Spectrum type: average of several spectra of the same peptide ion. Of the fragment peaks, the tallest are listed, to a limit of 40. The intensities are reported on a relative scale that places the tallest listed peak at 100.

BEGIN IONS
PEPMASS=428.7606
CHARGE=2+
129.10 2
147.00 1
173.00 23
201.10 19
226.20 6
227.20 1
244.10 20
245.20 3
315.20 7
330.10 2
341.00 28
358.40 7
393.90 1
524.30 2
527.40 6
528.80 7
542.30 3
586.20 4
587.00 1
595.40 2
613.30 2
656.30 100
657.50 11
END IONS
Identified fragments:
- y6, 656.30
- a2, 173.00
- y2, 244.10
- b2, 201.10
- y3, 315.20
- y5, 527.40
- y2-H2O, 226.20
- b5, 542.30
- b6, 613.30
- b3, 330.10
- b6-H2O, 595.40
- y1-H2O, 129.10
- b5-H2O, 524.30
- y1, 147.00
Proposed sequence: TVEVIAPK, probability 99%
Elemental formula: C39H69N9O12 | Calculated mass: 855.5066 Da | Matched intensity: 76% | Backbone bonds with an ion: 5 of 7 | From protein: Heat shock protein 70 homolog C57A7.12 (SPAC57A7.12, P87142) | Protein's organism: Schizosaccharomyces pombe | Residues the ladder does not order: T1-V2, V4-I5

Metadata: Sample species: Schizosaccharomyces pombe. These are CID spectra. Fragment tolerance: 0.5 m/z.